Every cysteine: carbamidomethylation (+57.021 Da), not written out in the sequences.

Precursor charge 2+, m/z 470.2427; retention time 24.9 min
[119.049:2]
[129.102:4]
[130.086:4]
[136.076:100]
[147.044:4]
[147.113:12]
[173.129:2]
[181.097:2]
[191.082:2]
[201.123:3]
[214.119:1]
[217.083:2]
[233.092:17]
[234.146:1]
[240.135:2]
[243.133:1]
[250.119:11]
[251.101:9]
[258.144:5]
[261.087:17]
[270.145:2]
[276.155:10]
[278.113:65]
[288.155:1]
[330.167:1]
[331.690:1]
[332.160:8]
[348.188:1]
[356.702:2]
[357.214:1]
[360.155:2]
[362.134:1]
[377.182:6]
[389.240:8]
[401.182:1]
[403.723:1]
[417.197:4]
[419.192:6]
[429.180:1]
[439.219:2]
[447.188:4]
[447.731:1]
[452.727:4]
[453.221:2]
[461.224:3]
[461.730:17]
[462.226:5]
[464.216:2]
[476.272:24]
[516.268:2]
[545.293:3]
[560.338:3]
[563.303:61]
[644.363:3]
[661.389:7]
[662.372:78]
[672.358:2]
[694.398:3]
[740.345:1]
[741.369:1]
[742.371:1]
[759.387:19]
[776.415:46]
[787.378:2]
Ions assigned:
| m/z | ion |
|---|---|
| 147.113 | y1 +K |
| 276.155 | y2 +E |
| 389.240 | y3 +L |
| 476.272 | y4 +S |
| 563.303 | y5 +S |
| 662.372 | y6 +V |
| 331.690 | y6 2+ |
| 776.415 | y7 +N |
| 278.113 | b2 +YN |
| 377.182 | b3 +V |
| 464.216 | b4 +S |
| 129.102 | y1-H2O |
| 130.086 | y1-NH3 |
| 258.144 | y2-H2O |
| 545.293 | y5-H2O |
| 644.363 | y6-H2O |
| 759.387 | y7-NH3 |
| 261.087 | b2-NH3 |
| 360.155 | b3-NH3 |
| 447.188 | b4-NH3 |
| 250.119 | a2 |
| 461.730 | precursor-NH3 2+ |
| 173.129 | int(SL-CO) |
| 201.123 | int(SL) |
| 214.119 | int(NV) |
| 243.133 | int(LE) |
| 270.145 | int(SSL-H2O) |
| 288.155 | int(SSL) |
| 330.167 | int(SLE) |
| 417.197 | int(SSLE) |
| 136.076 | imm Y |
Interpretation: YNVSSLEK (secure, 99%)
Mass error: -0.1 ppm; Cleavages seen: 7 of 7

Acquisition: The sample: run type: standard. Acquired with HCD fragmentation. Sample: chemically synthesised peptides.